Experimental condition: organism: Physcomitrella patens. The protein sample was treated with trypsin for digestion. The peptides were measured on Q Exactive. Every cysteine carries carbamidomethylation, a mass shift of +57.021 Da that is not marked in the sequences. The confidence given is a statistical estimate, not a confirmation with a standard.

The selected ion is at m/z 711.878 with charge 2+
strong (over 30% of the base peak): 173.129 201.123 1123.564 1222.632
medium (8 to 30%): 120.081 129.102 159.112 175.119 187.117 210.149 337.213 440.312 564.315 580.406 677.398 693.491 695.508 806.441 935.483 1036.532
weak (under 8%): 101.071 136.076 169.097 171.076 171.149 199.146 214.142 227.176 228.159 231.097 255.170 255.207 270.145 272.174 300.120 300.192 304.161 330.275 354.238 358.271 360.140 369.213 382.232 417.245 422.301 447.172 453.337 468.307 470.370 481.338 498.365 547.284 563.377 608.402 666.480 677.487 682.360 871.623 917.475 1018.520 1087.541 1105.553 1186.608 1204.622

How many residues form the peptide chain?
It has 12 residues.

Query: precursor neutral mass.
The neutral mass is 1421.741 Da, from (m/z − 1.00728) × 2.

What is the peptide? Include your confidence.
- TVVSTEEIFLER (very high)

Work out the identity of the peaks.
- imm F, 120.081
- internal-VV-CO, 171.149
- a2, 173.129
- y1, 175.119
- internal-VV, 199.146
- b2, 201.123
- internal-TE, 231.097
- b3, 300.192
- y2, 304.161
- internal-TEE, 360.140
- b4-H2O, 369.213
- y3, 417.245
- internal-STEE, 447.172
- y4-NH3, 547.284
- y4, 564.315
- y5, 677.398
- y6, 806.441
- y7-H2O, 917.475
- y7, 935.483
- y8-H2O, 1018.520
- y8, 1036.532
- y9-H2O, 1105.553
- y9, 1123.564
- y10-H2O, 1204.622
- y10, 1222.632